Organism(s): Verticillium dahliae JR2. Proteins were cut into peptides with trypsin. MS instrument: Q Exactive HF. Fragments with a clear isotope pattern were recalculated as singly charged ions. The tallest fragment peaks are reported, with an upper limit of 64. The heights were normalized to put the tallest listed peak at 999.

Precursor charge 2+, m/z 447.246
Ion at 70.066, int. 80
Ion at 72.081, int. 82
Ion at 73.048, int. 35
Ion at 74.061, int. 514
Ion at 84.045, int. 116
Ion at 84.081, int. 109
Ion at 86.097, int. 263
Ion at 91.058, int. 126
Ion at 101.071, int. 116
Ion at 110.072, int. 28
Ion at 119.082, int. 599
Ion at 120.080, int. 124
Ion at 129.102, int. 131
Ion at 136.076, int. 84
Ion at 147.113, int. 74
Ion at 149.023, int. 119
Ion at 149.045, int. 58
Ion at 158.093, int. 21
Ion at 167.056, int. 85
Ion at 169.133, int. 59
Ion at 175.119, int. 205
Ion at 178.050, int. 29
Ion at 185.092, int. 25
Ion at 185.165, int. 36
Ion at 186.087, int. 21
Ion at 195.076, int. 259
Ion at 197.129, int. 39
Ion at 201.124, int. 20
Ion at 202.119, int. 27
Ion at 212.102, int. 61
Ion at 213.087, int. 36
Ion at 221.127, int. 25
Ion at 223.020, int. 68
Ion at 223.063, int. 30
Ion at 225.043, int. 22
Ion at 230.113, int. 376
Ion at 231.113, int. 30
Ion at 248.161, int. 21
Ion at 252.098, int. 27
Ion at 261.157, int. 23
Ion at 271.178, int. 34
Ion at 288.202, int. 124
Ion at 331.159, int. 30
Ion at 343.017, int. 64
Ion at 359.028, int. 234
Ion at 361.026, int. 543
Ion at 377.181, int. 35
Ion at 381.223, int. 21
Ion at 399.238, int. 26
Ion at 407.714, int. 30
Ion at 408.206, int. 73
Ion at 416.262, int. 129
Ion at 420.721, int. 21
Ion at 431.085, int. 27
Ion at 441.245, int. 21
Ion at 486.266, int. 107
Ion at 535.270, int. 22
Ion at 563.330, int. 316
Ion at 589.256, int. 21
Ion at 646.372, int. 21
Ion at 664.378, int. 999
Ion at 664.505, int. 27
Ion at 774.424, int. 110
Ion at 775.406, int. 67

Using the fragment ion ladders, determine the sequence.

With a charge of 2+, the precursor at m/z 447.246 amounts to 892.477 Da as a neutral molecule.

y ladder from the C-terminus, baseline water + proton = 19.018:
y1 175.119: +156.101 = R
y2 288.202: +113.083 = L/I
y3 416.262: +128.060 = Q
y4 563.330: +147.068 = F
y5 664.378: +101.048 = T
Remainder from the last y ion to MH+: 229.11 = a gap, perhaps Q + T

From a start of one proton (1.007), the b ions read from the N-terminal end:
b2 230.113: +229.106 = a gap, perhaps Q + T
b3 331.159: +101.046 = T

Result: [229.106]TFQLR, incomplete where a mass is shown. L = Leu or Ile.

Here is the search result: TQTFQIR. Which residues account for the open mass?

- TQ: calculated 229.106, observed 229.106
Peptide mass: 892.477 Da (calculated).

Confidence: 99%
Fragment assignments:
- 74.061: a1
- 84.045: imm Q-NH3
- 86.097: imm L/I
- 101.071: imm Q
- 120.080: imm F
- 158.093: y1-NH3
- 175.119: y1
- 202.119: a2
- 212.102: b2-H2O
- 213.087: b2-NH3
- 230.113: b2
- 271.178: y2-NH3
- 288.202: y2
- 331.159: b3
- 377.181: internal-QTF
- 399.238: y3-NH3
- 416.262: y3
- 563.330: y4
- 589.256: b5-NH3
- 646.372: y5-H2O
- 664.378: y5
- 774.424: y6-H2O
- 775.406: y6-NH3